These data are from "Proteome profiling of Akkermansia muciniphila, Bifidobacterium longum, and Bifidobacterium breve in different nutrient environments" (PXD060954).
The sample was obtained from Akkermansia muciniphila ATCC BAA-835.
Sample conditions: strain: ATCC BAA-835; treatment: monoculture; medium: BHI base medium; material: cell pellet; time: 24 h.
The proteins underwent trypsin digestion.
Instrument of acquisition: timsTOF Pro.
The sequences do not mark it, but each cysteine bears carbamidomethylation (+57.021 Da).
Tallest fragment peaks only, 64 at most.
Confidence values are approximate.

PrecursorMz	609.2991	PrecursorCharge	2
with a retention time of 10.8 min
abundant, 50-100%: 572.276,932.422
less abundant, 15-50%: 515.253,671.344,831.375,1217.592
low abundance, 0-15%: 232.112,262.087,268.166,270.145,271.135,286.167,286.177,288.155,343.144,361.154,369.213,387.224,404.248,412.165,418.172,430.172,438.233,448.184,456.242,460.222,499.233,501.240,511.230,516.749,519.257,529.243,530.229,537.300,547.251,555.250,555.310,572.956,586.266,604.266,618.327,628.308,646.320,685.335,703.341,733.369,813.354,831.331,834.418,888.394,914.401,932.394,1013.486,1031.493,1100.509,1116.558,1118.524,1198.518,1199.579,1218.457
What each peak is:
* 515.253 = y4
* 572.276 = y5
* 671.344 = y6
* 831.375 = y7
* 932.422 = y8
* 1031.493 = y9
* 1118.524 = y10
* 286.177 = b3
* 387.224 = b4
* 547.251 = b5
* 646.320 = b6
* 703.341 = b7
* 555.250 = y5-NH3
* 1013.486 = y9-H2O
* 1100.509 = y10-H2O
* 268.166 = b3-H2O
* 369.213 = b4-H2O
* 529.243 = b5-H2O
* 628.308 = b6-H2O
* 685.335 = b7-H2O
* 519.257 = a5
* 618.327 = a6
* 1217.592 = precursor
* 270.145 = int. SVT-H2O
* 288.155 = int. SVT
* 343.144 = int. VTC-H2O
* 361.154 = int. VTC
* 418.172 = int. TCVG
* 448.184 = int. SVTC
* 460.222 = int. VTCV
Proposed sequence: VSVTCVGPENR
Assignment confidence: 0.99
Also possible: n/a
Modifications: only the fixed ones; Formula: C49H84N16O18S; Mass error: -2.8 ppm; Share of listed intensity explained: 86%; Bonds covered: 7 of 10; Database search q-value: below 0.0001; Protein match: Multifunctional fusion protein (lpxC, B2UNL5); Organism: Akkermansia muciniphila; Precursor neutral mass: 1216.584 Da; Order not shown by the fragments: P8-R11